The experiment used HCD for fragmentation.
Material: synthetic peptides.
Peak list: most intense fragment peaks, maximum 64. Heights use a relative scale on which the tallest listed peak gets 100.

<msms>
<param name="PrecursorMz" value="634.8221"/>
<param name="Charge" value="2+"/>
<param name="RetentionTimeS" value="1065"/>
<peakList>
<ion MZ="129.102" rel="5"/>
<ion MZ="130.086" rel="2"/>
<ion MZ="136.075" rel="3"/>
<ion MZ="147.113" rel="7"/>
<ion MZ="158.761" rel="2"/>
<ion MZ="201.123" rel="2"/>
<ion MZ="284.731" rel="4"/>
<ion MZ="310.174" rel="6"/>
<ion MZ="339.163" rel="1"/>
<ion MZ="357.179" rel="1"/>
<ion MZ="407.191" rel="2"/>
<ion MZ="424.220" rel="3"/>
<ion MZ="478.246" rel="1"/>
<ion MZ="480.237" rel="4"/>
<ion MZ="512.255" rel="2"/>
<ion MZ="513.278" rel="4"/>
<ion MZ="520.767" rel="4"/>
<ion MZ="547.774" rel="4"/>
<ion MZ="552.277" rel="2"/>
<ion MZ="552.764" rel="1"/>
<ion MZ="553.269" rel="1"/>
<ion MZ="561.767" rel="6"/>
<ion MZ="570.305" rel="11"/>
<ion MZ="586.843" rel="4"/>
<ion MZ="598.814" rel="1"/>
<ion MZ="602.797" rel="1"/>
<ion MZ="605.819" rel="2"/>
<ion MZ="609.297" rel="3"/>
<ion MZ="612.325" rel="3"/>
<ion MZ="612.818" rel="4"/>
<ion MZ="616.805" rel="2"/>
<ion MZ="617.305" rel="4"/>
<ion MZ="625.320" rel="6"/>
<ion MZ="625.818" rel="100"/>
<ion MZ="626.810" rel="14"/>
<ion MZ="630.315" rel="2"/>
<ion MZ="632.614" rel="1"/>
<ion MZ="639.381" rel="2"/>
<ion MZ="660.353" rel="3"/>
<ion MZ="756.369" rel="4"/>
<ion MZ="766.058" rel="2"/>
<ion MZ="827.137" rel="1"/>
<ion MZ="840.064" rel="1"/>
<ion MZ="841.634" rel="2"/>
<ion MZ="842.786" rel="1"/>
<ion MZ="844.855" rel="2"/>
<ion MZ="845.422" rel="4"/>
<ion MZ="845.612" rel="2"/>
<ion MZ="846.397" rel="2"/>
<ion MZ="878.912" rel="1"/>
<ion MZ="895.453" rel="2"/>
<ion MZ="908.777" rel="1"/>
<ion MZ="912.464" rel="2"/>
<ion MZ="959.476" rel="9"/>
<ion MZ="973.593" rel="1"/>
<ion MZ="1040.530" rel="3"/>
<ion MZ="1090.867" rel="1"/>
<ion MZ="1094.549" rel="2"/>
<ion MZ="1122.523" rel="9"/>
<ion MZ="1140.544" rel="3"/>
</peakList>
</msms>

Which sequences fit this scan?
EVQRFGQNYK
How sure: secure

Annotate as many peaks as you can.
147.113 -> y1 | 310.174 -> y2 | 424.220 -> y3 | 552.277 -> y4 | 609.297 -> y5 | 756.369 -> y6 | 912.464 -> y7 | 1040.530 -> y8 | 520.767 -> y8²⁺ | 570.305 -> y9²⁺ | 357.179 -> b3 | 513.278 -> b4 | 660.353 -> b5 | 845.422 -> b7 | 959.476 -> b8 | 480.237 -> b8²⁺ | 1122.523 -> b9 | 561.767 -> b9²⁺ | 129.102 -> y1-H2O | 130.086 -> y1-NH3 | 407.191 -> y3-NH3 | 895.453 -> y7-NH3 | 512.255 -> y8-NH3²⁺ | 339.163 -> b3-H2O | 552.764 -> b9-H2O²⁺ | 201.123 -> a2 | 625.818 -> parent-H2O²⁺ | 136.075 -> Y immonium | 553.269 -> b9-H2O²⁺ 13C